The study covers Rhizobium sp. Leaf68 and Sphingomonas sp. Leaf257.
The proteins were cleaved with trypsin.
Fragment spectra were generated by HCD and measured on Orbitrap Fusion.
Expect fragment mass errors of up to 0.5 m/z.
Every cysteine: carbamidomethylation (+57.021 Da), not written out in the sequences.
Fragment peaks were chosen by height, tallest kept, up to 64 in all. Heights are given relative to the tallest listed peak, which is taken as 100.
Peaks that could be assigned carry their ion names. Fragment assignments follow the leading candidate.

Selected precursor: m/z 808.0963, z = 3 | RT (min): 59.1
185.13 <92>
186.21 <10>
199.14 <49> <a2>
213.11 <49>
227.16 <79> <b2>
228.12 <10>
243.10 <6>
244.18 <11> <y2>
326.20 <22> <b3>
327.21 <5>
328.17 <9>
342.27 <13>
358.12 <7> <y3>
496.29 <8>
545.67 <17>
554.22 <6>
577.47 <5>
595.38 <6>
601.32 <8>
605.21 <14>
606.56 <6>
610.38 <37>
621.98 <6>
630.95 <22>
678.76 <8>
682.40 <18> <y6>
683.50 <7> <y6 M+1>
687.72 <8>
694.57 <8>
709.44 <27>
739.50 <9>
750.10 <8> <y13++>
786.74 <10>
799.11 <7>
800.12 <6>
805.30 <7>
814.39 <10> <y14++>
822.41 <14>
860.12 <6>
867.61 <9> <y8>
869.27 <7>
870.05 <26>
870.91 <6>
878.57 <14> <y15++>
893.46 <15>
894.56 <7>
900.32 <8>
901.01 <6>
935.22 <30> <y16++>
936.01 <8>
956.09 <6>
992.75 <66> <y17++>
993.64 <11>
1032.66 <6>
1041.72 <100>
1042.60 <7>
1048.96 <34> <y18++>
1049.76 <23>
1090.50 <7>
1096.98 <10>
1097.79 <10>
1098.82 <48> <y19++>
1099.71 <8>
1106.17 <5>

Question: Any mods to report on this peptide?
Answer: Negative.

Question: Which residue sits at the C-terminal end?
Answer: That is lysine (K).

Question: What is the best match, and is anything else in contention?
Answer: ILVIDLQEEEDEEGKPVKNPK
Confidence: 99%
Could also be: -